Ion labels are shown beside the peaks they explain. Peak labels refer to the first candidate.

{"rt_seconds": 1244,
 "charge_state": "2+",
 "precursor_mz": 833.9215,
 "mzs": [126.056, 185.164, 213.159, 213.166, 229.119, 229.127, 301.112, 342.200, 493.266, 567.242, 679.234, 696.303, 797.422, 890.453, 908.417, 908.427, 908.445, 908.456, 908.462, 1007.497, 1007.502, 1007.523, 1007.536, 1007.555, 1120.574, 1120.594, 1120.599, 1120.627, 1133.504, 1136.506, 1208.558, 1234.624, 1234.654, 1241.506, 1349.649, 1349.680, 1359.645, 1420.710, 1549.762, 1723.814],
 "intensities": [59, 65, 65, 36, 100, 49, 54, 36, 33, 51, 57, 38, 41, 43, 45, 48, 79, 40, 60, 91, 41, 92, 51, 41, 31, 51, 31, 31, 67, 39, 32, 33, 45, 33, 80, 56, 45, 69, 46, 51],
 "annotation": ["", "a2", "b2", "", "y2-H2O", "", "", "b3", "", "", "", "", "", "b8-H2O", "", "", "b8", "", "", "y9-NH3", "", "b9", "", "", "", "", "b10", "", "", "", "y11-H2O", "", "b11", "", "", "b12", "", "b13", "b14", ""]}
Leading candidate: VLEVSDHQVLNDAEV, near certain, 99%
Mods: none
Molecular formula: C71H115N19O27
Calculated monoisotopic mass: 1665.8210 Da
Mass error: +4.5 ppm
Backbone bonds with an ion: 9 of 14
Taxon: Homo sapiens
Neutral mass: 1665.828 Da
Order taken from the database: V1-L2, V4-Q8

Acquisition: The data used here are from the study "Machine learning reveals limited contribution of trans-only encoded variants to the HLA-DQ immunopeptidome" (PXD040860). Organism: Homo sapiens. Sample details: run type: fraction series; strain: IHW09084; material: HLA-homozygous B lymphoblastoid cells; medium: RPMI with 15% fetal bovine serum and sodium pyruvate; extract: HLA-DQ-bound peptides (SPVL3 antibody affinity eluate); fraction: RP-HPLC fraction 20. The peptides were not produced by a protease digestion step. Analysis was carried out on TripleTOF 5600.